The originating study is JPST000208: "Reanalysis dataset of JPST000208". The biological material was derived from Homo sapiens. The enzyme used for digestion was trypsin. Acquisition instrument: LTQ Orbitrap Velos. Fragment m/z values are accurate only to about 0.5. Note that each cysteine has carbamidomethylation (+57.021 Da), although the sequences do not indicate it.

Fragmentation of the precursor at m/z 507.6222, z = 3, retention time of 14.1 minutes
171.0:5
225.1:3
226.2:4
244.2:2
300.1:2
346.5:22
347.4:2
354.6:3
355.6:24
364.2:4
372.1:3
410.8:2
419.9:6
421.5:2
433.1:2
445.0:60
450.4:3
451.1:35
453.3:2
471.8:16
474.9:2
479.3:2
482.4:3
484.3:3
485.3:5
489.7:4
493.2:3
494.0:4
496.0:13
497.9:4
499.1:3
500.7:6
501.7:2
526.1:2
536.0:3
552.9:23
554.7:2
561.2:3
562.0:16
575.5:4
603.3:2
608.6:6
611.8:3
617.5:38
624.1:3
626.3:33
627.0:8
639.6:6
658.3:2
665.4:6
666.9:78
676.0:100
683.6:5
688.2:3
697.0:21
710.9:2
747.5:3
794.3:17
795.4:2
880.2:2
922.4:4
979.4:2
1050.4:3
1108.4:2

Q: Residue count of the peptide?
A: Length: 13 residues.

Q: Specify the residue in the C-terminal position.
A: Lysine [K].

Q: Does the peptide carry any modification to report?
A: No, none.

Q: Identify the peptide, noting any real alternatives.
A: {"GIVEHEEQKVKPK": "99%"}

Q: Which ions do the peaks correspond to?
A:
mz,ion
171.0,b2
226.2,y2-H2O
244.2,y2
355.6,y6-NH3++ or y6-H2O++
364.2,y6++
451.1,y11+++
493.2,y8++
552.9,y9-H2O++
562.0,y9++
575.5,b10++
617.5,y10-H2O++
626.3,y10++
665.4,b6
666.9,y11-H2O++
676.0,y11++
794.3,b7
795.4,b7 M+1
922.4,b8